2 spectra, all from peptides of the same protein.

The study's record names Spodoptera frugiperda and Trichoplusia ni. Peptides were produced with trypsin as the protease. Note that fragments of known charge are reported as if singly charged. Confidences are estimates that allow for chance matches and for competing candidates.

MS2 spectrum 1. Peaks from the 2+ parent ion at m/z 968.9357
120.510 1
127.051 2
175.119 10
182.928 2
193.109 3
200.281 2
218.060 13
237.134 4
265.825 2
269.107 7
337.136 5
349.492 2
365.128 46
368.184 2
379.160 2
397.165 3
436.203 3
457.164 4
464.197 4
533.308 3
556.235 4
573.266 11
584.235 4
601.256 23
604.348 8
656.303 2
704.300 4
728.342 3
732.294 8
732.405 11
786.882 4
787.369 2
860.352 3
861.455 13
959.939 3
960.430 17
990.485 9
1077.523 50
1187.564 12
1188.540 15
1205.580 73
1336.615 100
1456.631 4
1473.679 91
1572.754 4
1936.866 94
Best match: C[Carbamidomethyl]GFVHMQSEEQASSAIR
Assignment confidence: 99%
Explained peaks:
120.510 1 n/a
127.051 2 n/a
175.119 10 y1
182.928 2 n/a
193.109 3 n/a
200.281 2 n/a
218.060 13 b2
237.134 4 int. VH
265.825 2 n/a
269.107 7 int. HM
337.136 5 a3
349.492 2 n/a
365.128 46 b3
368.184 2 n/a
379.160 2 n/a
397.165 3 int. HMQ
436.203 3 a4
457.164 4 n/a
464.197 4 b4
533.308 3 y5
556.235 4 n/a
573.266 11 n/a
584.235 4 n/a
601.256 23 b5
604.348 8 y6
656.303 2 n/a
704.300 4 a6
728.342 3 y13-H2O^2+
732.294 8 b6
732.405 11 y7
786.882 4 y14^2+
787.369 2 n/a
860.352 3 b7
861.455 13 y8
959.939 3 precursor-H2O^2+
960.430 17 precursor-NH3^2+
990.485 9 y9
1077.523 50 y10
1187.564 12 y11-H2O
1188.540 15 y11-NH3
1205.580 73 y11
1336.615 100 y12
1456.631 4 y13-NH3
1473.679 91 y13
1572.754 4 y14
1936.866 94 precursor

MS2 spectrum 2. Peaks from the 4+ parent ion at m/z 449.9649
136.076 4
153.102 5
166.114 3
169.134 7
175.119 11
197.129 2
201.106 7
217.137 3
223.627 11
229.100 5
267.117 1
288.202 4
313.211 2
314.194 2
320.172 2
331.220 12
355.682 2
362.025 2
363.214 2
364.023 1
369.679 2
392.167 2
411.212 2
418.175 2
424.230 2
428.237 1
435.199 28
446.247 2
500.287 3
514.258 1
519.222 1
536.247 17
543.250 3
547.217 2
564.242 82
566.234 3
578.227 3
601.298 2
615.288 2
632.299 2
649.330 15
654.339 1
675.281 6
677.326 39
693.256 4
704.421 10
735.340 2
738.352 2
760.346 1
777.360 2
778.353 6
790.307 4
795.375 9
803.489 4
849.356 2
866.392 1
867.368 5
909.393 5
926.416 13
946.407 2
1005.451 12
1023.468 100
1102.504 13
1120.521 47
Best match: RYDELPPMYADDRR
Assignment confidence: 99%
Explained peaks:
136.076 4 imm. Y
153.102 5 n/a
166.114 3 y2^2+
169.134 7 n/a
175.119 11 y1
197.129 2 n/a
201.106 7 int. PM-CO
217.137 3 n/a
223.627 11 y3^2+
229.100 5 int. PM
267.117 1 n/a
288.202 4 n/a
313.211 2 y2-H2O
314.194 2 y2-NH3
320.172 2 b2
331.220 12 y2
355.682 2 n/a
362.025 2 n/a
363.214 2 n/a
364.023 1 n/a
369.679 2 n/a
392.167 2 int. PMY
411.212 2 n/a
418.175 2 b3-NH3
424.230 2 n/a
428.237 1 y3-H2O
435.199 28 b3
446.247 2 y3
500.287 3 n/a
514.258 1 n/a
519.222 1 n/a
536.247 17 a4
543.250 3 n/a
547.217 2 b4-NH3
564.242 82 b4
566.234 3 n/a
578.227 3 int. PMYAD
601.298 2 n/a
615.288 2 y5-NH3
632.299 2 n/a
649.330 15 a5
654.339 1 n/a
675.281 6 int. PPMYAD
677.326 39 b5
693.256 4 int. PMYADD
704.421 10 n/a
735.340 2 n/a
738.352 2 n/a
760.346 1 n/a
777.360 2 y6-H2O
778.353 6 y6-NH3
790.307 4 n/a
795.375 9 y6
803.489 4 n/a
849.356 2 n/a
866.392 1 n/a
867.368 5 n/a
909.393 5 y7-NH3
926.416 13 y7
946.407 2 n/a
1005.451 12 y8-H2O
1023.468 100 y8
1102.504 13 y9-H2O
1120.521 47 y9

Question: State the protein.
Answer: RNA-binding protein 4.1-like isoform X1 (LOC113504925, A0A7E5WR67, Trichoplusia ni).

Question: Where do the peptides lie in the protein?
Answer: CGFVHMQSEEQASSAIR (40-56), RYDELPPMYADDRR (194-207).

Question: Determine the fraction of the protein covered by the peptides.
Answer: Together they cover 31 out of 294 residues (11%).